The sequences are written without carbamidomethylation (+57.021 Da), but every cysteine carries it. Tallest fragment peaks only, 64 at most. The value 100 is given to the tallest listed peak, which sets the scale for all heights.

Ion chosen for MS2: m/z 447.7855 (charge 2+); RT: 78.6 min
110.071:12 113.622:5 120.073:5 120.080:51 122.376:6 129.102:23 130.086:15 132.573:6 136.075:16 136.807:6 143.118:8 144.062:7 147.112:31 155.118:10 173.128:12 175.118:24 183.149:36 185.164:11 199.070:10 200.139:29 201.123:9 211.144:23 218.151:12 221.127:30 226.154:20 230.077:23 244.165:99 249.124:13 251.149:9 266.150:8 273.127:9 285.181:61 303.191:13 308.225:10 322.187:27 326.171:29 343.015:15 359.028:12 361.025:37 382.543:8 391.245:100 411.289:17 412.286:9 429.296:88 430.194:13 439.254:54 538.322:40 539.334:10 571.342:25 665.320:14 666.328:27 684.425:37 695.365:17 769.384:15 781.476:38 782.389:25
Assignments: 147.112 [y1 +K], 244.165 [y2 +P], 571.342 [y5 +DLV], 684.425 [y6 +L], 781.476 [y7 +P], 391.245 [y7(2+)], 211.144 [b2 +IP], 439.254 [b4 +LD], 129.102 [y1-H2O], 130.086 [y1-NH3], 226.154 [y2-H2O], 183.149 [a2], 326.171 [internal PLD], 538.322 [internal PLDLV]
Plausible peptides:
1) IPLDLVPK: high, 99%
Modifications: none | Calculated monoisotopic mass: 893.5586 Da | Error: -2.4 ppm | Matched intensity: 43% | Backbone bonds with an ion: 6 of 7 | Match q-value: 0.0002 | Protein's organism: Homo sapiens | Order not fixed by the main ion series: L5-V6

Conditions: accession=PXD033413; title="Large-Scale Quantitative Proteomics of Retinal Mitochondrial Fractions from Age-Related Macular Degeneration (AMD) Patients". Source species: Homo sapiens. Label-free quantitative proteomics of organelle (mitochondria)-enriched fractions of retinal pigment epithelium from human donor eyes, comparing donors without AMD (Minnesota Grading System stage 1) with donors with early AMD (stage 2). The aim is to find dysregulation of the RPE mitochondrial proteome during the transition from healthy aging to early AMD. Conditions of this sample: material: retinal pigment epithelium, organelle-enriched fraction; clinical group: early AMD (Minnesota Grading System stage 2). The peptides result from digestion with trypsin. The experiment used Orbitrap Fusion Lumos as its mass spectrometer.